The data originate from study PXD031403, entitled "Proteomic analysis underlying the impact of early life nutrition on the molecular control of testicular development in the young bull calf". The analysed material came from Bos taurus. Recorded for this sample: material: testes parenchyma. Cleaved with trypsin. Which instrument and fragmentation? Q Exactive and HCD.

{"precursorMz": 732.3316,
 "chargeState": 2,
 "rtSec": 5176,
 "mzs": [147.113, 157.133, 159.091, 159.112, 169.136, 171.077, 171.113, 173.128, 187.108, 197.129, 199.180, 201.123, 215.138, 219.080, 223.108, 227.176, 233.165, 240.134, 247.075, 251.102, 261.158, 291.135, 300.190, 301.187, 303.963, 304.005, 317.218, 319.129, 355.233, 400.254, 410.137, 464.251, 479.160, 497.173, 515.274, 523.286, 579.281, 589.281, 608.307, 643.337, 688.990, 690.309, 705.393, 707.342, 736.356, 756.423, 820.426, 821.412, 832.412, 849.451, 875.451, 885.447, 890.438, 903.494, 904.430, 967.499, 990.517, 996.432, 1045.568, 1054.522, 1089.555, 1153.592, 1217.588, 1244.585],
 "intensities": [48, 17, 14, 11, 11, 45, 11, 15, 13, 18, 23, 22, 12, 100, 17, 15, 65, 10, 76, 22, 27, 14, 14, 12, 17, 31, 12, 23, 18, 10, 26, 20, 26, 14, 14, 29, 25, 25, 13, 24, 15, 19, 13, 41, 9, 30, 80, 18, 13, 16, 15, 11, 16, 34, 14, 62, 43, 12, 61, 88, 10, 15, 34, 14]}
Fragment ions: {"a2": 219.080, "y9": 1054.522, "y7": 820.426, "b2": 247.075, "internal FL-CO": 233.165, "y8": 967.499, "y1": 147.113, "y6": 707.342, "y10": 1217.588, "y8-CH4SO": 903.494, "y7-CH4SO": 756.423, "internal FL": 261.158, "b4-H2O": 479.160, "b3": 410.137, "y5": 579.281, "y6-CH4SO": 643.337, "internal YS": 251.102, "y4": 464.251, "y6-NH3": 690.309, "internal YS-CO": 223.108, "y10-CH4SO": 1153.592, "y3-NH3": 300.190, "b4": 497.173, "y3": 317.218, "internal GL": 171.113, "y4-CH4SO": 400.254}
Match: DMYSFLQDM[+15.9949]GLK - confident, 99%
Modifications: oxidation on M9; Calculated monoisotopic mass: 1462.6472 Da; Precursor error: +1.0 ppm; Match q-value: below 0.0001; Taxon: Bos taurus